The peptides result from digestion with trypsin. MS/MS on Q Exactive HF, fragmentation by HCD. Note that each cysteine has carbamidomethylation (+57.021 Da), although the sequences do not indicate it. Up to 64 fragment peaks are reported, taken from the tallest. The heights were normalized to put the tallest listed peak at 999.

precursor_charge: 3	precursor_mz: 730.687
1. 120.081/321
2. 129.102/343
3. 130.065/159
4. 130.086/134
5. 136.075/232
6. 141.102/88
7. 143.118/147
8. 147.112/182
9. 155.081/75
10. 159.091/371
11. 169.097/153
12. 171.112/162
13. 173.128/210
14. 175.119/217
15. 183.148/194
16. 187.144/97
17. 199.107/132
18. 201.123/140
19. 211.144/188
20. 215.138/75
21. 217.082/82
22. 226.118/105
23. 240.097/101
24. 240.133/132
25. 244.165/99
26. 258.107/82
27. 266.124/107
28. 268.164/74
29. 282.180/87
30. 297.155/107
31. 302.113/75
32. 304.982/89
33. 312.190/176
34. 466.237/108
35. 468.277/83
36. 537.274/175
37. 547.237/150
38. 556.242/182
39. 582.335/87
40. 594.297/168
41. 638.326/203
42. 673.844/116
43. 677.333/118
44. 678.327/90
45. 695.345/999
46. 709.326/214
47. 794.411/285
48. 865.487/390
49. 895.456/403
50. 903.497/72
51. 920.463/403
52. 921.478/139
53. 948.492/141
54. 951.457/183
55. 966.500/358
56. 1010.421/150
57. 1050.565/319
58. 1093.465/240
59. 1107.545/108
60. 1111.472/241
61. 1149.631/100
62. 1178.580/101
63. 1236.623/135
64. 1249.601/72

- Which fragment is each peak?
  y1 +R = 175.119; y5 = 537.274; y6 +T = 638.326; y7 +G = 695.345; y8 +V = 794.411; y9 +T = 895.456; y10 +A = 966.500; b3 +AGH = 266.124; b5 +SL = 466.237; b6 +Q = 594.297; b7 +D = 709.326; b9 +WD = 1010.421; b10 +T = 1111.472; b10++ = 556.242; y7-H2O = 677.333; y7-NH3 = 678.327; y10-H2O = 948.492; b10-H2O = 1093.465; b10-H2O++ = 547.237; SL-CO internal = 173.128; TI-CO internal = 187.144; SL internal = 201.123; TI internal = 215.138; DT internal = 217.082; DW internal = 302.113; Imm-F = 120.081; Imm-W = 159.091

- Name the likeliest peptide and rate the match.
  AGHSLQDWDTIATVGTGTFGR
Confidence in the match: near certain, 99%

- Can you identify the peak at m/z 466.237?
  That peak, m/z 466.237, is b5: the first 5 residues (AGHSL), charge 1+.

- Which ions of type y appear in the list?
  y1, y5, y6, y7, y8, y9 and y10.

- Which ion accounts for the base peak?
  m/z 695.345, ion y7, the last 7 residues (GTGTFGR), charge 1+.

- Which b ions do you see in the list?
  b3, b5, b6, b7, b9 and b10.